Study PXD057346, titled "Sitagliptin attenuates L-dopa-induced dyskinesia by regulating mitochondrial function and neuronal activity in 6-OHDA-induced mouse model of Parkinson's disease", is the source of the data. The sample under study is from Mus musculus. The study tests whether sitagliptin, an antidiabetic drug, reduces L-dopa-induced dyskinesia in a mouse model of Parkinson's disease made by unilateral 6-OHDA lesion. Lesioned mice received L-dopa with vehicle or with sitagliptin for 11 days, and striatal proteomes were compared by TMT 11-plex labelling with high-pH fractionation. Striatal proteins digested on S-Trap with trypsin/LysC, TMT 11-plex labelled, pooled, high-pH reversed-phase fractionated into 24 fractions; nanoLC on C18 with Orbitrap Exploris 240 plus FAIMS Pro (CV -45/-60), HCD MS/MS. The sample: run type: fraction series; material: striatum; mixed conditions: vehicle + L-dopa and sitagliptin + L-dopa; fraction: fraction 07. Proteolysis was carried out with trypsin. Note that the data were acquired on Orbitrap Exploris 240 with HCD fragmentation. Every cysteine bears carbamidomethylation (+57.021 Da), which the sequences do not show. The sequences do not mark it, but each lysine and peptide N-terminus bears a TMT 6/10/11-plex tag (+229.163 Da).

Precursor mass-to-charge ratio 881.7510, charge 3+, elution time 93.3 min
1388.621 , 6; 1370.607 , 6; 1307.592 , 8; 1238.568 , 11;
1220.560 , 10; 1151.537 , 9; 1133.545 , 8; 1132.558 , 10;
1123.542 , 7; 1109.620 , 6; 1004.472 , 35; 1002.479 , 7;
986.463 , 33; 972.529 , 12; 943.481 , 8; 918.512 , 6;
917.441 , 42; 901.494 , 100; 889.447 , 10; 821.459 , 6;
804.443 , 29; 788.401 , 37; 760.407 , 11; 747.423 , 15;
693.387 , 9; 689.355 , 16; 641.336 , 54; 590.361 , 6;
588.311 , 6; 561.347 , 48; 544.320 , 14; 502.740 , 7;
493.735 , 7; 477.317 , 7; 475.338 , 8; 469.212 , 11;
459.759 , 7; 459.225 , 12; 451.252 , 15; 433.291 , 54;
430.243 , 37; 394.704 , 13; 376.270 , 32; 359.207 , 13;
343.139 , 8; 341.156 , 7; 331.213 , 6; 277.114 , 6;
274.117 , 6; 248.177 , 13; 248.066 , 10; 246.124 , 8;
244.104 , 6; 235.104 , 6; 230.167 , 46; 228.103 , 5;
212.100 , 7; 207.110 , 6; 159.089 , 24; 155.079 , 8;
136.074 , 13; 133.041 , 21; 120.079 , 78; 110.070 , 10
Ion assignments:
* 376.270 = y1
* 433.291 = y2
* 561.347 = y3
* 747.423 = y4
* 804.443 = y5
* 901.494 = y6
* 451.252 = y6(2+)
* 972.529 = y7
* 1132.558 = y8
* 359.207 = b1
* 430.243 = b2
* 641.336 = b4
* 788.401 = b5
* 917.441 = b6
* 1004.472 = b7
* 1151.537 = b8
* 1238.568 = b9
* 544.320 = y3-NH3
* 986.463 = b7-H2O
* 1220.560 = b9-H2O
* 331.213 = a1
* 760.407 = a5
* 889.447 = a6
* 1123.542 = a8
* 155.079 = int(PG)
* 207.110 = int(SF-CO)
* 212.100 = int(PN)
* 235.104 = int(SF)
* 244.104 = int(GW)
* 246.124 = int(CL-CO)
* 248.066 = int(SC)
* 274.117 = int(CL)
* 277.114 = int(FE)
* 341.156 = int(PGW)
* 469.212 = int(PGWQ)
* 120.079 = F immonium
* 133.041 = C(cam) immonium
* 159.089 = W immonium
* 230.167 = intact tag
Best match: EAPNFESFSCLCAPGWQGK
How sure: confident
Modified residues: only the fixed ones
Precursor mass error: -13.3 ppm
Species: Mus musculus
Observed mass: 2642.231 Da